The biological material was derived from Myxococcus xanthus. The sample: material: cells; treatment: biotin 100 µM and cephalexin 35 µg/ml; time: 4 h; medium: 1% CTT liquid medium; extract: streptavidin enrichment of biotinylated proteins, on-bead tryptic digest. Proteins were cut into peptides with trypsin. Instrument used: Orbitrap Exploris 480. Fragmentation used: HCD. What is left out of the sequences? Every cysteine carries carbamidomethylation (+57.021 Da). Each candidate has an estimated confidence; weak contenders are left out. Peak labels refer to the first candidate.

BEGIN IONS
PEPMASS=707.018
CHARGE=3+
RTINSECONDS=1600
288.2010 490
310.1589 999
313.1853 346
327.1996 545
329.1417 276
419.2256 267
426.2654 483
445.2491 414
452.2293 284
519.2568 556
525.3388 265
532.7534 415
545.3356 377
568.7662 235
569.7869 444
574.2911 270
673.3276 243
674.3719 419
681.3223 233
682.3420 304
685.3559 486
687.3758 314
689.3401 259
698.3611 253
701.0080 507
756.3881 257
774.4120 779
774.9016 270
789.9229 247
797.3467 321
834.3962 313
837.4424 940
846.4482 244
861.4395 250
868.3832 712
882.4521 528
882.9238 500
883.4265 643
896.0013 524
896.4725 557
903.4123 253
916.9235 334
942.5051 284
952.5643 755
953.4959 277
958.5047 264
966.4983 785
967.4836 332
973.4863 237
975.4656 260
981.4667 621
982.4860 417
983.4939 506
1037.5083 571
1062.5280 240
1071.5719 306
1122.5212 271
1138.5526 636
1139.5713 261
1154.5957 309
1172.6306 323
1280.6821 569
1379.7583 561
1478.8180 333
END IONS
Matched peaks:
y2 288.2010
y6²⁺ 419.2256
b2 452.2293
y8²⁺ 519.2568
b8-H2O²⁺ 532.7534
y4 545.3356
b9-NH3²⁺ 568.7662
y9²⁺ 569.7869
y5 674.3719
prec-H2O³⁺ 701.0080
b5 797.3467
y14²⁺ 834.3962
y6 837.4424
b6 868.3832
y15²⁺ 882.9238
y15²⁺ iso1 883.4265
y7 966.4983
b7 981.4667
y8 1037.5083
y9 1138.5526
Suggested sequence: K(bio)PDTEALTAEYEKELR
Posterior probability: 0.90
PTMs: biotinylation on K1
Molecular formula: C92H147N23O32S
Calculated mass: 2118.0303 Da
Explained intensity: 38%
Bond coverage: 11 of 15
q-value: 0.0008
Precursor neutral mass: 2118.032 Da
Residues the ladder does not order: D3-E5, K13-E14, L15-R16